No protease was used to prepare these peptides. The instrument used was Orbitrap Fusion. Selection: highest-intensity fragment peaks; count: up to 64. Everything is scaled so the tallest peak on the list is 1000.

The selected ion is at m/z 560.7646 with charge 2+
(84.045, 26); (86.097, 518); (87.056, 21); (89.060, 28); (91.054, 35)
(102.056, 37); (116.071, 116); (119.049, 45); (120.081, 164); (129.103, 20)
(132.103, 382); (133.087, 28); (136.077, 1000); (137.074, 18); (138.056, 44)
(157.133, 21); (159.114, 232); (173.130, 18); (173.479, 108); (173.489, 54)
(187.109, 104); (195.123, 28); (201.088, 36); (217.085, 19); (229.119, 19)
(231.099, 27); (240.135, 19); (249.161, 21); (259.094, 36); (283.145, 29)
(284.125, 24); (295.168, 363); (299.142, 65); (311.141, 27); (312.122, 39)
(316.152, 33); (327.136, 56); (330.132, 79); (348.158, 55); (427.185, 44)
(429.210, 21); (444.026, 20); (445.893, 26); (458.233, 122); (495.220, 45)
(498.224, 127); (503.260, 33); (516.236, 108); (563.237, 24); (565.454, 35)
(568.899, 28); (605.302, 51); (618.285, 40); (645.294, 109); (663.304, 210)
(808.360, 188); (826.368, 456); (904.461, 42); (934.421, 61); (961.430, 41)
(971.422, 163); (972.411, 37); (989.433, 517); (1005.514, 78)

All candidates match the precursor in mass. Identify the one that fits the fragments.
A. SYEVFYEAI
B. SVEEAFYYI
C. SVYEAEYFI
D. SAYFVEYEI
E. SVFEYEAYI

Final answer: B, SVEEAFYYI.

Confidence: 99%
Peak labels: 132.103 = y1, 295.168 = y2, 458.233 = y3, 605.302 = y4, 934.421 = y7, 187.109 = b2, 316.152 = b3, 516.236 = b5, 663.304 = b6, 826.368 = b7, 989.433 = b8, 427.185 = b4-H2O, 498.224 = b5-H2O, 645.294 = b6-H2O, 808.360 = b7-H2O, 971.422 = b8-H2O, 159.114 = a2, 201.088 = internal EA, 229.119 = internal VE, 231.099 = internal EE-CO, 259.094 = internal EE, 283.145 = internal FY-CO, 299.142 = internal YY-CO, 311.141 = internal FY, 312.122 = internal EEA-H2O, 327.136 = internal YY, 330.132 = internal EEA, 348.158 = internal EAF, 84.045 = imm. E-H2O, 86.097 = imm. L/I, 102.056 = imm. E, 120.081 = imm. F, 136.077 = imm. Y